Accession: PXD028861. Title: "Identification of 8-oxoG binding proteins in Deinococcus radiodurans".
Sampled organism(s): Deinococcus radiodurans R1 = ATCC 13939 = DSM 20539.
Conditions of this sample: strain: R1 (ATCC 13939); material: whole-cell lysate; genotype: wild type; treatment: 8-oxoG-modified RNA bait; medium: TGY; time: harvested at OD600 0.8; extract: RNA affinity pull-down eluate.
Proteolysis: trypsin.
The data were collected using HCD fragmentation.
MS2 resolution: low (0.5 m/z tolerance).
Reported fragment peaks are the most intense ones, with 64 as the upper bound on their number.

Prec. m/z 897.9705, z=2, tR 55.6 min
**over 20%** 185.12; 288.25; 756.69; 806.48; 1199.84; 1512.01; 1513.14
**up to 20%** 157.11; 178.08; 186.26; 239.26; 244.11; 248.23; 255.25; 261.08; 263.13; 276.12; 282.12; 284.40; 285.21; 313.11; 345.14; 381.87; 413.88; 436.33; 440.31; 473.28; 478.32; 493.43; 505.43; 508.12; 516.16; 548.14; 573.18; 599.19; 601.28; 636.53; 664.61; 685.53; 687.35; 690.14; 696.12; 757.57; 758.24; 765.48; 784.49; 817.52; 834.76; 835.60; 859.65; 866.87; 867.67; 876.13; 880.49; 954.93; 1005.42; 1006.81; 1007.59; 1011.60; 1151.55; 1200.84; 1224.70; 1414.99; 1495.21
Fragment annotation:
288.25	y2
601.28	y5
867.67	y7
1011.60	y9
1199.84	y11
664.61	y13++
1414.99	y14
1512.01	y15
756.69	y15++
185.12	b2
284.40	b3
784.49	b9
690.14	b15++
548.14	y10-H2O++
440.31	a5
157.11	a2 or y1-H2O
1200.84	y11 M+1
1513.14	y15 M+1
Proposed peptide: AIVPSGASTGSHEALELR (confidence 99%)
PTMs: none
Theoretical neutral mass: 1793.9272 Da
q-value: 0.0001
Source protein: Enolase (eno, Q9RR60)
Organism: Deinococcus radiodurans
Measured neutral mass: 1793.926 Da
Order not fixed by the main ion series: A1-I2, G6-A7, S8-T9, G10-S11, H12-E13, A14-L15, L17-R18